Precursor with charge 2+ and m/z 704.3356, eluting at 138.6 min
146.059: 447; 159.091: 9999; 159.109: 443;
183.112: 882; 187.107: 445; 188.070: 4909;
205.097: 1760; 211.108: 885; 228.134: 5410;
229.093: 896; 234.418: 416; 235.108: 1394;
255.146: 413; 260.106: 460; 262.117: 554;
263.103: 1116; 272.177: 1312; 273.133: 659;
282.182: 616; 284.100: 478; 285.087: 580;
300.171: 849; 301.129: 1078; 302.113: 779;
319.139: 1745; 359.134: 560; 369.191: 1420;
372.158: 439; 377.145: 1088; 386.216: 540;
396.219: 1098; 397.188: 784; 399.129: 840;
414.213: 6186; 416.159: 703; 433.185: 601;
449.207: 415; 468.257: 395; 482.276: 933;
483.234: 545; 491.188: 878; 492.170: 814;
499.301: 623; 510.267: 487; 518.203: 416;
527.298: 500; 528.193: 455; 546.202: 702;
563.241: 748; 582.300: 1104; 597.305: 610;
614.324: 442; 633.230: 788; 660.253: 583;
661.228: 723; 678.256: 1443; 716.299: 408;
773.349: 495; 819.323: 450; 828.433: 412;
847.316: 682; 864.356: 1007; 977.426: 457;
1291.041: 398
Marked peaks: y1 (205.10), y2 (319.14), y3 (433.19), b2 (228.13), b3 (414.21), b4 (527.30), b5 (614.32), b7 (828.43), y2-H2O (301.13), y2-NH3 (302.11), y3-NH3 (416.16), y5-NH3 (678.26), y7-NH3 (864.36), y8-NH3 (977.43), b2-NH3 (211.11), b3-NH3 (397.19), b4-NH3 (510.27), b5-NH3 (597.31), a3 (386.22), a4 (499.30), internal-SV (187.11), internal-NN (229.09), internal-DF-CO (235.11), internal-FN (262.12), internal-DF (263.10), internal-WL-CO (272.18), internal-WL (300.17), internal-DFN (377.15), internal-DFNN (491.19), Imm-W (159.09)
Match: LNWLSVDFNNW (confidence 99%)
Modified residues: none; Theoretical neutral mass: 1406.6619 Da; Intensity explained: 64%; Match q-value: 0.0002; Precursor neutral mass: 1406.657 Da

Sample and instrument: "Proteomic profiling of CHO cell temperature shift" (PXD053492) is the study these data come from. Species: Cricetulus griseus. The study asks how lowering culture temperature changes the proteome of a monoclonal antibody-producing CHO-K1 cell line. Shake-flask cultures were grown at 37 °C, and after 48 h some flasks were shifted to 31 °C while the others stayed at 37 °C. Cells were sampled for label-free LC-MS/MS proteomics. Recorded for this sample: strain: CHO-K1 (monoclonal antibody producing); material: cells; medium: SFM-II; treatment: temperature shift to 31 °C. Digestion: trypsin. Instrument: Orbitrap Eclipse, HCD.